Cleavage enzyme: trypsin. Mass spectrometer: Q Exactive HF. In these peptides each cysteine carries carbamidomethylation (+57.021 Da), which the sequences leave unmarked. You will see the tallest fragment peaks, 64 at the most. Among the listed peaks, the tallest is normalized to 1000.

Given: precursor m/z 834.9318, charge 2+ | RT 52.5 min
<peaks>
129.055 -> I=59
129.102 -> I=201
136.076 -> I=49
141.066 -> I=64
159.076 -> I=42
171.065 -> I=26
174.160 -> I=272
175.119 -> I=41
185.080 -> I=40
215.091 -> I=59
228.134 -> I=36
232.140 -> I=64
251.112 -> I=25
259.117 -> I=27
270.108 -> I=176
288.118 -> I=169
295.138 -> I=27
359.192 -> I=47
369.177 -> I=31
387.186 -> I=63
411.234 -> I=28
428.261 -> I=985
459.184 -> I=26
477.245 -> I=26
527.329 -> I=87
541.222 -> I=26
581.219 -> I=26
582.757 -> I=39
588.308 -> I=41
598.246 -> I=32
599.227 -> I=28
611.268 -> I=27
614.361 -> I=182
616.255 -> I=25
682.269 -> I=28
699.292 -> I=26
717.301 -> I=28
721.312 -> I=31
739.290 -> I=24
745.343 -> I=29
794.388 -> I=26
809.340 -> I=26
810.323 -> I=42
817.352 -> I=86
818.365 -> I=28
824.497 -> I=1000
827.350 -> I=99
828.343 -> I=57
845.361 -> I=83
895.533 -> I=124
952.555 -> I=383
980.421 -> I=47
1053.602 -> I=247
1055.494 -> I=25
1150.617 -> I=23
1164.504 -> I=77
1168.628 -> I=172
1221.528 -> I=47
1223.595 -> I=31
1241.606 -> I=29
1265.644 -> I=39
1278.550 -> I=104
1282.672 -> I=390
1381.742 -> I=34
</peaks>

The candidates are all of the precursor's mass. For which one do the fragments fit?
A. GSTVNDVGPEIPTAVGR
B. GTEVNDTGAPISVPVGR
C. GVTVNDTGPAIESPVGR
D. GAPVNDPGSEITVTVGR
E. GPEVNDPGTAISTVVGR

Option B, GTEVNDTGAPISVPVGR. Matched b and y ions: 2 for A, 20 for B, 4 for C, 2 for D and 2 for E.

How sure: firm
Assigned peaks: b2-H2O+ at 141.066; b2+ at 159.076; y1+ at 175.119; y2+ at 232.140; b3-H2O+ at 270.108; b3+ at 288.118; a4+ at 359.192; b4-H2O+ at 369.177; b4+ at 387.186; y4-NH3+ at 411.234; y4+ at 428.261; y5+ at 527.329; b6-H2O+ at 598.246; b6-NH3+ at 599.227; y6+ at 614.361; b6+ at 616.255; b7-H2O+ at 699.292; b7+ at 717.301; y8+ at 824.497; b9-H2O+ at 827.350; b9-NH3+ at 828.343; b9+ at 845.361; y9+ at 895.533; y10+ at 952.555; y11+ at 1053.602; b11+ at 1055.494; y12-H2O+ at 1150.617; y12+ at 1168.628; b13-H2O+ at 1223.595; b13+ at 1241.606; y13-NH3+ at 1265.644; y13+ at 1282.672; y14+ at 1381.742